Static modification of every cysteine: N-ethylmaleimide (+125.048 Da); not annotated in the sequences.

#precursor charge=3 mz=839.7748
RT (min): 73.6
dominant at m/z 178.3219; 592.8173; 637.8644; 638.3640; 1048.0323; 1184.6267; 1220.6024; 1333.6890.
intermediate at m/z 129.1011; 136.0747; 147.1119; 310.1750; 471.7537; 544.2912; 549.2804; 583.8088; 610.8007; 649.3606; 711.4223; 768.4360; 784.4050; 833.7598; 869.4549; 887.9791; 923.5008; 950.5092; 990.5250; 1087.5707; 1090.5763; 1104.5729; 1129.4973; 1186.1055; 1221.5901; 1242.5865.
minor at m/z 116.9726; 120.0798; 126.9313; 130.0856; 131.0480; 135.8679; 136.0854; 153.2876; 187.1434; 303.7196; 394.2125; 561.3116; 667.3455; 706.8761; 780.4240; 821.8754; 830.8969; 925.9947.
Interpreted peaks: 147.1119 = y1 | 310.1750 = y2 | 950.5092 = y8 | 1087.5707 = y9 | 544.2912 = y9++ | 1184.6267 = y10 | 592.8173 = y10++ | 649.3606 = y11++ | 706.8761 = y12++ | 561.3116 = b5 | 471.7537 = b10++ | 1220.6024 = b12 | 610.8007 = b12++ | 1333.6890 = b13 | 667.3455 = b13++ | 784.4050 = b15++ | 869.4549 = b17++ | 925.9947 = b18++ | 990.5250 = b19++ | 1048.0323 = b20++ | 1104.5729 = b21++ | 1186.1055 = b22++ | 129.1011 = y1-H2O | 130.0856 = y1-NH3 | 583.8088 = y10-H2O++ | 833.7598 = precursor-H2O+++ | 136.0747 = imm(Y)
Proposed peptide: AAYVRPGGVAYDLPHGLLEDIYK
P(correct): 99%
PTMs: none | Calculated monoisotopic mass: 2516.3064 Da | Precursor mass error: -1.5 ppm | Cleavages seen: 13 of 22 | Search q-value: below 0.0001 | Specificity: one end was not made by the enzyme | Order taken from the database: A1-R5, P6-A10, G16-L17

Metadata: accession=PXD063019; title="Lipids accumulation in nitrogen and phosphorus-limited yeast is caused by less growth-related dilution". The study covers Yarrowia lipolytica and Rhodotorula toruloides. Sample conditions: strain: IFO0880; material: cells; method: label-free data-dependent acquisition, Orbitrap Fusion Lumos. Proteolytic enzyme: trypsin. Fragmentation method: HCD.